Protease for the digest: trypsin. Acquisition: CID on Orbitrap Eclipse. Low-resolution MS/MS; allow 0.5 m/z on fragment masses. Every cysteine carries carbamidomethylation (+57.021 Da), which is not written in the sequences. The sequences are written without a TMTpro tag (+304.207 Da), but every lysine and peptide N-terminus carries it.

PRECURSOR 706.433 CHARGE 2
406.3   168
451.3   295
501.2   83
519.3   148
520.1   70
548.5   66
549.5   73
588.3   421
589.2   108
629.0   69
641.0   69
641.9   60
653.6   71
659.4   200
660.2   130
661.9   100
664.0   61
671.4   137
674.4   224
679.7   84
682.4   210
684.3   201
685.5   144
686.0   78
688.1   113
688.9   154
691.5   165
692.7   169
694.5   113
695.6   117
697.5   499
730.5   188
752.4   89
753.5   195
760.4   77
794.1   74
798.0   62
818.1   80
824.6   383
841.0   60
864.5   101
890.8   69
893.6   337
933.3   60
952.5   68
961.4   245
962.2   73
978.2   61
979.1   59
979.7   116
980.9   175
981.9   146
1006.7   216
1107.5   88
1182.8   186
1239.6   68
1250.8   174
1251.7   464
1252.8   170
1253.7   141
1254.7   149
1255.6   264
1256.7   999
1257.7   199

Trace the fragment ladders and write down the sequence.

Converting the precursor at m/z 706.433 (2+) to neutral mass gives 1410.851 Da.

y series | from C-terminus | start H2O + H+ (19.018):
y1 451.3: +432.3 = K(+304.21)
y2 588.3: +137.0 = H
y3 659.4: +71.1 = A
y4 730.5: +71.1 = A
y5 893.6: +163.1 = Y
y6 1006.7: +113.1 = L/I
Delta mass, final y ion to intact peptide (MH+): 405.2 = T with the terminal +304.21

The b ladder begins at 1.007 (a proton) and is read from the N-terminus:
b1 406.3: +405.3 = T with the terminal +304.21
b2 519.3: +113.0 = L/I
b3 682.4: +163.1 = Y
b4 753.5: +71.1 = A
b5 824.6: +71.1 = A
b6 961.4: +136.8 = H
The last b ion falls 432.4 short of MH+ minus water, which corresponds to K(+304.21)

The peptide matched here is TIYAAHK; its mass is calculated as 1410.848 Da. Caveat: nothing in these steps tells L from I.

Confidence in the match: very strong
Fragment matches: 406.3 = b_1, 451.3 = y_1, 501.2 = b_2-H2O, 519.3 = b_2, 588.3 = y_2, 589.2 = y_2 isotope, 659.4 = y_3, 682.4 = b_3, 697.5 = precursor-H2O++, 730.5 = y_4, 753.5 = b_4, 824.6 = b_5, 893.6 = y_5, 961.4 = b_6, 1006.7 = y_6